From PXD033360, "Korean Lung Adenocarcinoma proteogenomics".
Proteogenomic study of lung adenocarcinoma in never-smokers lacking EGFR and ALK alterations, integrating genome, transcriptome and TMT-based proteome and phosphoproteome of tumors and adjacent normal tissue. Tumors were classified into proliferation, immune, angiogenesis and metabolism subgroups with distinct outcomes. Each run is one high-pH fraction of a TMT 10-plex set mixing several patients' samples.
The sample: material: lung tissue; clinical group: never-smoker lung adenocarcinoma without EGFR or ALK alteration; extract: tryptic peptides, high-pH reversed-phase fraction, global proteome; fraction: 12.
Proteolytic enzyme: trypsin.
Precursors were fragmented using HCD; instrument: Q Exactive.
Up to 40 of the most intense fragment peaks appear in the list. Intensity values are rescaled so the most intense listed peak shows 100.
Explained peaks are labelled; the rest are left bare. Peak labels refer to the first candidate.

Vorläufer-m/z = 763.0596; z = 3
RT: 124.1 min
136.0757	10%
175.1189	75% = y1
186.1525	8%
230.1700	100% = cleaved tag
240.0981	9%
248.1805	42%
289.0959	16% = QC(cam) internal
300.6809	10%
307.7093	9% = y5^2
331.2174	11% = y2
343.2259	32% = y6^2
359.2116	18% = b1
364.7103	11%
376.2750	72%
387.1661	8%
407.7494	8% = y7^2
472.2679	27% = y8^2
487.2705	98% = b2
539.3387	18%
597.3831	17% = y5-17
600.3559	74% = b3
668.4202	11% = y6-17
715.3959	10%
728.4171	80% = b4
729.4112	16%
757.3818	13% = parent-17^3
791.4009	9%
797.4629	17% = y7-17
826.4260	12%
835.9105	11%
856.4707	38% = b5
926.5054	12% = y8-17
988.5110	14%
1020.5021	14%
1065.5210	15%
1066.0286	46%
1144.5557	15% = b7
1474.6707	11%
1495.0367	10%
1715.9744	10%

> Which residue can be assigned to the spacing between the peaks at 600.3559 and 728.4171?
The gap comes to 128.0612. The residue that fits is glutamine (Q), residue mass 128.0586.

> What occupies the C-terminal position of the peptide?
Arginine, symbol R.

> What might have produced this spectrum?
1. (tmt)-EQLQQC(cam)QAEEEAGLLRR: near certain

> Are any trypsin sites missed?
Yes; the enzyme missed 1, after R16.

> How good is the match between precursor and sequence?
The m/z should be 763.0603 in theory, so the error is -0.9 ppm.